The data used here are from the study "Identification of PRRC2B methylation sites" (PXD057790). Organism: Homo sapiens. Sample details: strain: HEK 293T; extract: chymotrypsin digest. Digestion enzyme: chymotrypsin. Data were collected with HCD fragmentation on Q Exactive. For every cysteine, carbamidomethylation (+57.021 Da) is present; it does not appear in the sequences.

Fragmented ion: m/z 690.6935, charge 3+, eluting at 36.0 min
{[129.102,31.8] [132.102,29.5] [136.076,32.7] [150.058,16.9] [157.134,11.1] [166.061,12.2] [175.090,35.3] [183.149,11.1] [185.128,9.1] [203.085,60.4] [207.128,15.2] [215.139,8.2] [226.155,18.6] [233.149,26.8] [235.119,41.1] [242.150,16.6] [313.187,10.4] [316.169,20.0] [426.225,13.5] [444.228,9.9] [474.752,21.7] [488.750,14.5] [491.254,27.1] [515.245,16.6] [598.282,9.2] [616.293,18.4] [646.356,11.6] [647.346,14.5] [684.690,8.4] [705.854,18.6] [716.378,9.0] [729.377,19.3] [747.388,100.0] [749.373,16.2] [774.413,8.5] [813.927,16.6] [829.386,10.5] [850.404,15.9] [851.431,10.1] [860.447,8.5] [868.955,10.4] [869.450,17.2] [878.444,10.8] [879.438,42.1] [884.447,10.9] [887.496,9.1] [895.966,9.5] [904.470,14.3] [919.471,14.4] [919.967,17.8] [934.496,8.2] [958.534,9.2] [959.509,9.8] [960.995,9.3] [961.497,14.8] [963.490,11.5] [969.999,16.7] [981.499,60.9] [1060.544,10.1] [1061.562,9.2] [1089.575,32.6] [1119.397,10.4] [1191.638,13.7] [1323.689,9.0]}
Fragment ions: 132.10 (y1 +L), 233.15 (y2 +T), 747.39 (y7), 884.45 (y8 +H), 981.50 (y9 +P), 491.25 (y9^2+), 1191.64 (y11 +PL), 813.93 (y15^2+), 934.50 (y17^2+ +LQ), 203.09 (b2 +MA), 316.17 (b3 +L), 444.23 (b4 +Q), 716.38 (b7 +SKG), 879.44 (b8 +Y), 488.75 (b9^2+ +P), 1089.58 (b10 +L), 1323.69 (b12 +PH), 919.47 (b17^2+), 970.00 (b18^2+ +T), 215.14 (y2-H2O), 729.38 (y7-H2O), 963.49 (y9-H2O), 868.96 (y16-H2O^2+), 869.45 (y16-NH3^2+), 961.50 (y18-NH3^2+), 175.09 (a2), 684.69 (precursor-H2O^3+), 157.13 (int(AL-CO)), 185.13 (int(AL)), 226.16 (int(PK)), 235.12 (int(PH)), 242.15 (int(LQ)), 313.19 (int(ALQ)), 515.25 (int(PKSSD)), 616.29 (int(PKSSDT)), 136.08 (Imm-Y), 919.97 (b17^2+ isotope)
Peptide: MALQSKGYPLPHPKSSDTL
Estimated probability: 99%
Other contenders: none
Mass error: -1.4 ppm
Matched intensity: 71%
Bond coverage: 11 of 18
Observed mass: 2069.059 Da
Residues whose order the peaks leave open: M1-A2, S5-G7, P13-D17